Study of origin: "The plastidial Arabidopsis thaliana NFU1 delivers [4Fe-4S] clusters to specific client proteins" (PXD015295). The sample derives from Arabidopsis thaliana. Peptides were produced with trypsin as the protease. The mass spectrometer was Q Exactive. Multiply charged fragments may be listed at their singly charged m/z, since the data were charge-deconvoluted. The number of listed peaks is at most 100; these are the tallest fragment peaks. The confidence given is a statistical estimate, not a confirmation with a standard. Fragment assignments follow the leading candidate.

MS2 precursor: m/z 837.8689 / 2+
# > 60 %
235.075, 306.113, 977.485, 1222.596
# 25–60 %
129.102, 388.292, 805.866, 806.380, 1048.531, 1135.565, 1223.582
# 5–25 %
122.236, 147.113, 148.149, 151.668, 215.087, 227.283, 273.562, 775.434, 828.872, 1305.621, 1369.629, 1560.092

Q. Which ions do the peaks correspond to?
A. 129.10 is y1-H2O, 147.11 is y1, 235.08 is b2, 306.11 is b3, 388.29 is y3, 775.43 is y7, 828.87 is prec-H2O 2+, 977.49 is y9, 1048.53 is y10, 1135.57 is y11, 1222.60 is y12, 1369.63 is y13

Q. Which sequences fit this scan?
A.
1) M(ox)SAM(ox)SSASDNASDLKK 99%

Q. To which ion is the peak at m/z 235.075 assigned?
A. The signal at m/z 235.075 corresponds to b2, namely the first 2 residues (MS), charge 1+.